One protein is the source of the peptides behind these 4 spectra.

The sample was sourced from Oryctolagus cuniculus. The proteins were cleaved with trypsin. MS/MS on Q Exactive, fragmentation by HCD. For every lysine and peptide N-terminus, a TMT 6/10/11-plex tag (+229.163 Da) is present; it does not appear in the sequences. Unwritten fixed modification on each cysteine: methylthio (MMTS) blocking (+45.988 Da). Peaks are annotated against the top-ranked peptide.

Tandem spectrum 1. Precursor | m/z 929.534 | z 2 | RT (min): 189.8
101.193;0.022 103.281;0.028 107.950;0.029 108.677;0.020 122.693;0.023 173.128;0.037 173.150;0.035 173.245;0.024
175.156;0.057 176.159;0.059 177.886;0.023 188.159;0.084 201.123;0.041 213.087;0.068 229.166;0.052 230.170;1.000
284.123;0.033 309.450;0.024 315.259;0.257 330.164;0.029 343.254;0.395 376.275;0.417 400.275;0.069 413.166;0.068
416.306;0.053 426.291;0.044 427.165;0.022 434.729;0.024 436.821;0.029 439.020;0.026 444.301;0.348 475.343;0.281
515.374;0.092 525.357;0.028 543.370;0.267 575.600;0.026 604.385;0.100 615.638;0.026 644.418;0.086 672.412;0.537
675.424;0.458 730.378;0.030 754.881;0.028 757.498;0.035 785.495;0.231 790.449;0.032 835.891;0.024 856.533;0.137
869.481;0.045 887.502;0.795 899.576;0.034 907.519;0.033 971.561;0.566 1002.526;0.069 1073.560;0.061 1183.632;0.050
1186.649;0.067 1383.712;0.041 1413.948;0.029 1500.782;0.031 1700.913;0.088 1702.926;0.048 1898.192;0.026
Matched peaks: 376.275 y1, 475.343 y2, 604.385 y3, 675.424 y4, 790.449 y5, 887.502 y6, 1002.526 y7, 1073.560 y8, 1186.649 y9, 343.254 b1, 444.301 b2, 543.370 b3, 672.412 b4, 785.495 b5, 856.533 b6, 971.561 b7, 1183.632 b9, 1383.712 b11, 426.291 b2-H2O, 525.357 b3-H2O, 315.259 a1, 416.306 a2, 515.374 a3, 644.418 a4, 757.498 a5, 173.128 TV-CO internal, 201.123 TV internal, 213.087 DP internal, 284.123 ADP internal, 330.164 TVE internal, 413.166 PDAE internal, 230.170 tag ion
Possible sequences:
1. LTVELADPDAEVK	0.99

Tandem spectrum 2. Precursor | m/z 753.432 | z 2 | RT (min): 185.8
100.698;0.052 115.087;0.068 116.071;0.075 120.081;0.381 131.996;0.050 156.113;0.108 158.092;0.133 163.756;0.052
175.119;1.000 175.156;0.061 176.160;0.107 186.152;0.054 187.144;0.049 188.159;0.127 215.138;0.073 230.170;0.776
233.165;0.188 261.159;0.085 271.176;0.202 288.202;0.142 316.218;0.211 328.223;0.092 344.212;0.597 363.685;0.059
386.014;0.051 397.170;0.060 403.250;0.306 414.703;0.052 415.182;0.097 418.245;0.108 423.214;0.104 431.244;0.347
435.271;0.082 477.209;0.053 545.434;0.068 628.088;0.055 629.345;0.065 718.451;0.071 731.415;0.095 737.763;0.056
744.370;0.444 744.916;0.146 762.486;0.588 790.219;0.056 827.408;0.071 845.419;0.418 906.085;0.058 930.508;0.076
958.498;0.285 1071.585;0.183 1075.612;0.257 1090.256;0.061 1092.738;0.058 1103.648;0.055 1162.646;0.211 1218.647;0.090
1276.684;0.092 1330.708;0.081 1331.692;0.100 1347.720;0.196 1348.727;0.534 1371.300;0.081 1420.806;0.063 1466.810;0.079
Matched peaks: 175.119 y1, 288.202 y2, 435.271 y3, 762.486 y6, 1075.612 y9, 1162.646 y10, 344.212 b1, 431.244 b2, 629.345 b4, 744.370 b5, 845.419 b6, 958.498 b7, 1071.585 b8, 1218.647 b9, 158.092 y1-NH3, 271.176 y2-NH3, 418.245 y3-NH3, 827.408 b6-H2O, 316.218 a1, 403.250 a2, 930.508 a7, 744.916 p-NH3++, 187.144 TI-CO internal, 215.138 TI internal, 233.165 LF-CO internal, 261.159 LF internal, 328.223 TIL internal, 415.182 PTDT internal, 120.081 imm. F, 230.170 tag ion
Possible sequences:
1. NSPTDTILFIR	0.99

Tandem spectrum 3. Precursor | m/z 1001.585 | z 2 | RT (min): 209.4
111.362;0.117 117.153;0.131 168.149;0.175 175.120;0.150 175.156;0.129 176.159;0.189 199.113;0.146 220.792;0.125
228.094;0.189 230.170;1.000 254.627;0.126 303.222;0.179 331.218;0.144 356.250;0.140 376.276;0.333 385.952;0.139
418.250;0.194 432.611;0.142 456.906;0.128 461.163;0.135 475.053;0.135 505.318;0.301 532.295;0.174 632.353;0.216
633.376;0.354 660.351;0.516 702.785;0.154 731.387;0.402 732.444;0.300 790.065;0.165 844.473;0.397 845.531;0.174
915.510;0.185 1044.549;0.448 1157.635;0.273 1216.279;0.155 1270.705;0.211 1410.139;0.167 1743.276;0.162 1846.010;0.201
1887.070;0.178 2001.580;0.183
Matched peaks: 376.276 y1, 505.318 y2, 633.376 y3, 732.444 y4, 845.531 y5, 331.218 b1, 418.250 b2, 532.295 b4, 660.351 b5, 731.387 b6, 844.473 b7, 915.510 b8, 1044.549 b9, 1157.635 b10, 303.222 a1, 632.353 a5, 230.170 tag ion
Possible sequences:
1. TSGGQALAELIVQEK	0.99

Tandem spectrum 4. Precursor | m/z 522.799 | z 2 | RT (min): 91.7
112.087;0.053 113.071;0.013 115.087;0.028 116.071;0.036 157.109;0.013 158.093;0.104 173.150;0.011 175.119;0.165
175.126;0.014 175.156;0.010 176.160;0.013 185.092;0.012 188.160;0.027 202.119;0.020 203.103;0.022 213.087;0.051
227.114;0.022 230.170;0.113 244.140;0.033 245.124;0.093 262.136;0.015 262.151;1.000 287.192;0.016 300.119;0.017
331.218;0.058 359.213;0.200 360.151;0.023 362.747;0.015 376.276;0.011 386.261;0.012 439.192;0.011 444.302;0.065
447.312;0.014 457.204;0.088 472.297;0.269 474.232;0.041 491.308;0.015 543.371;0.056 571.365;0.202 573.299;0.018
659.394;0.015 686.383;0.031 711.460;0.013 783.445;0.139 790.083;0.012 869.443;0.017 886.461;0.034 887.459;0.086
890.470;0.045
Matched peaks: 175.119 y1, 262.151 y2, 474.232 y4, 573.299 y5, 686.383 y6, 359.213 b1, 472.297 b2, 571.365 b3, 783.445 b5, 157.109 y1-H2O, 158.093 y1-NH3, 244.140 y2-H2O, 245.124 y2-NH3, 360.151 y3-NH3, 457.204 y4-NH3, 331.218 a1, 444.302 a2, 543.371 a3, 185.092 PD-CO internal, 213.087 PD internal, 300.119 PDS internal, 112.087 imm. R-NH3, 230.170 tag ion
Possible sequences:
1. ELVPDSR	0.98

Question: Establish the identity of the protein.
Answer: Myosin-binding protein C, cardiac-type (MYBPC3, A0A5F9D9Z5).

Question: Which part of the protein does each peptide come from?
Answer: LTVELADPDAEVK (384-396), TSGGQALAELIVQEK (530-544), ELVPDSR (584-590), NSPTDTILFIR (999-1009).

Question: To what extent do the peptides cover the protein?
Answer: Residue count: 46 covered of 1250 total (4%).